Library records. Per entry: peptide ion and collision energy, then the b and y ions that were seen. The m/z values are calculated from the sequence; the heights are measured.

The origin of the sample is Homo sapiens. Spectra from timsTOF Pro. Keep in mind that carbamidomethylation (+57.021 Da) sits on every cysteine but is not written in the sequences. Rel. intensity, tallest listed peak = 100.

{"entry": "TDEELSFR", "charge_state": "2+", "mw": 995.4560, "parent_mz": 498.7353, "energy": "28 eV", "mass": [651.346, 780.389, 409.219, 895.416, 217.082], "I": [100, 35, 22, 18, 14], "label": ["y5", "y6", "y3", "y7", "b2"]}

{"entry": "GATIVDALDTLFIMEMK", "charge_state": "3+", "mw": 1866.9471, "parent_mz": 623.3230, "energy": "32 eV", "mass": [651.320, 911.473, 628.330, 798.389, 1127.547, 957.489, 538.236, 407.196, 741.414], "I": [100, 80, 79, 63, 42, 37, 37, 35, 16], "label": ["y5", "y7", "b7", "y6", "y9", "b10", "y4", "y3", "b8"]}

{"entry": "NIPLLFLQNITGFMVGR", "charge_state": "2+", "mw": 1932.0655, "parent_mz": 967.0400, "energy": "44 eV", "mass": [331.209, 232.140, 1235.656, 767.387, 666.339, 462.249, 994.514, 551.355, 1122.572, 609.318, 939.566, 1382.725, 880.471, 1166.693, 1053.609], "I": [100, 96, 94, 86, 82, 79, 75, 62, 62, 56, 42, 26, 18, 18, 8], "label": ["y3", "y2", "y11", "y7", "y6", "y4", "y9", "b5", "y10", "y5", "b8", "y12", "y8", "b10", "b9"]}

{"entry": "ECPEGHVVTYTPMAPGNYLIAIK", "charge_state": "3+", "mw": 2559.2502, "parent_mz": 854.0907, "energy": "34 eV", "mass": [1172.504, 988.583, 644.360, 494.795, 586.756, 505.224, 786.845, 637.280, 891.530, 1151.038, 908.393, 751.326, 444.318, 530.313, 1273.552, 1009.441, 1115.519, 1059.620, 809.325, 1388.761, 1190.660, 1287.713], "I": [100, 99, 94, 87, 87, 74, 73, 63, 62, 62, 57, 55, 50, 50, 48, 45, 44, 40, 36, 31, 30, 13], "label": ["b10", "y9", "y12++", "y9++", "b10++", "b9++", "b14++", "b11++", "y8", "b21++", "b8", "b13++", "y4", "y10++", "b11", "b9", "b20++", "y10", "b7", "y13", "y11", "y12"]}

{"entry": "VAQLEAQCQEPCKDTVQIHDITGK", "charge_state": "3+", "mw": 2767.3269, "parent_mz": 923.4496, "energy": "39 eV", "mass": [1179.047, 412.255, 541.298, 299.171, 1014.977, 670.352, 829.369, 677.870, 879.893, 740.394, 1283.107, 806.412, 783.436, 1111.611, 612.335, 1226.638, 1299.618, 1114.525, 533.293, 1028.483, 556.309, 1157.526, 1010.563, 1335.136, 934.962, 1235.589, 911.495, 900.424, 993.456, 1079.007], "I": [100, 69, 68, 68, 68, 64, 64, 63, 59, 55, 53, 52, 50, 46, 43, 43, 43, 43, 42, 39, 39, 39, 36, 36, 35, 32, 31, 29, 29, 28], "label": ["y20++", "b4", "b5", "b3", "y17++", "y6", "b14++", "y12++", "b15++", "b7", "b22++", "y14++", "y7", "y10", "b6", "y11", "y22++", "y19++", "y5", "b9", "y10++", "b10", "y9", "y23++", "y16++", "y21++", "y8", "b8", "b17++", "y18++"]}

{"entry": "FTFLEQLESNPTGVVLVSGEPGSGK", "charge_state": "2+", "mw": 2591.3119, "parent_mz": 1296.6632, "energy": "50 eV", "mass": [631.305, 445.241, 1008.504, 1497.791, 766.377, 718.337, 1029.557, 1383.748, 1095.536, 1185.647, 817.405, 879.461], "I": [100, 86, 64, 61, 57, 54, 52, 43, 39, 38, 32, 13], "label": ["y7", "y5", "b8", "y16", "b6", "y8", "y11", "y15", "b9", "y13", "y9", "b7"]}

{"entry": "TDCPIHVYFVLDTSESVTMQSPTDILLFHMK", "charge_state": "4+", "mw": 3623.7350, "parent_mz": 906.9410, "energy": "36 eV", "mass": [675.365, 831.423, 901.533, 1016.560, 1083.035, 493.724, 587.249, 1032.511, 932.925, 715.379, 880.957, 988.995, 780.899, 415.212, 823.377, 1032.983, 1133.508, 781.371, 1140.548, 1214.660, 1301.692, 986.440, 1232.577], "I": [100, 83, 82, 80, 78, 74, 73, 71, 71, 65, 65, 64, 63, 63, 55, 54, 54, 51, 51, 37, 31, 22, 7], "label": ["y5", "y14++", "y7", "y8", "y19++", "b8++", "b5", "y18++", "b16++", "y12++", "y15++", "y17++", "y13++", "y3", "b7", "b18++", "b9", "b13++", "y20++", "y10", "y11", "b8", "b10"]}

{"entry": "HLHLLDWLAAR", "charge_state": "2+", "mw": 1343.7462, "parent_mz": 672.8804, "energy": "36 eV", "mass": [731.383, 251.150, 844.468, 957.552, 616.357, 1094.611, 729.404, 388.209, 430.277, 614.377, 1028.568, 501.293, 1099.605], "I": [100, 84, 81, 66, 62, 55, 47, 36, 32, 26, 24, 15, 10], "label": ["y6", "b2", "y7", "y8", "y5", "y9", "b6", "b3", "y4", "b5", "b8", "b4", "b9"]}

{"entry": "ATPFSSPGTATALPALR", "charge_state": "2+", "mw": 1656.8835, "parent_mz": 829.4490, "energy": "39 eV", "mass": [741.462, 456.293, 745.352, 591.277, 1241.685, 569.377, 1067.621, 359.240, 1202.605, 917.436, 1154.653], "I": [100, 88, 71, 69, 63, 60, 60, 59, 40, 20, 9], "label": ["y7", "y4", "b8", "b6", "y13", "y5", "y11", "y3", "b13", "b10", "y12"]}

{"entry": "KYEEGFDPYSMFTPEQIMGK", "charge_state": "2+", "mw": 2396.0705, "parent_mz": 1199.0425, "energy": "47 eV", "mass": [869.368, 802.413, 1595.672, 1528.717, 1050.529], "I": [100, 65, 51, 35, 31], "label": ["b7", "y7", "b13", "y13", "y9"]}

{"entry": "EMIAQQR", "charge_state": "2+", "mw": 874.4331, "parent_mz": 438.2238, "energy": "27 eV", "mass": [502.273, 573.270, 746.398, 615.357, 431.236, 261.090, 374.174], "I": [100, 54, 47, 38, 31, 30, 26], "label": ["y4", "b5", "y6", "y5", "y3", "b2", "b3"]}

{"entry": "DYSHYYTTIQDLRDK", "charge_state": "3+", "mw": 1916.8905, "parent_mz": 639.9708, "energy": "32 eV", "mass": [531.325, 636.780, 666.252, 708.362, 829.315, 988.542, 887.495, 774.410, 646.352, 1031.411], "I": [100, 94, 63, 57, 51, 44, 43, 42, 39, 21], "label": ["y4", "b10++", "b5", "y11++", "b6", "y8", "y7", "y6", "y5", "b8"]}

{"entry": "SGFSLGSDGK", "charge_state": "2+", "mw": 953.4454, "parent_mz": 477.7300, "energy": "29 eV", "mass": [663.331, 463.215, 319.161, 576.299, 406.193, 810.399, 204.134, 867.421], "I": [100, 38, 35, 24, 23, 22, 21, 21], "label": ["y7", "y5", "y3", "y6", "y4", "y8", "y2", "y9"]}

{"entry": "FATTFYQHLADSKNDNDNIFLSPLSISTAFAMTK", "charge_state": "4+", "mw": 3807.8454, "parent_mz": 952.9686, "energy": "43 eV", "mass": [856.423, 1098.503, 633.842, 1056.539, 1266.676, 668.344, 597.307, 648.306, 1228.579, 1041.961, 568.277, 1172.037, 969.507, 731.340, 978.511, 1320.622, 769.391], "I": [100, 94, 87, 87, 78, 77, 76, 75, 72, 63, 59, 56, 51, 50, 43, 36, 35], "label": ["y8", "b19++", "y12++", "y10", "y12", "y6", "y5", "b11++", "b21++", "b18++", "b5", "b20++", "y9", "b6", "y18++", "b23++", "y7"]}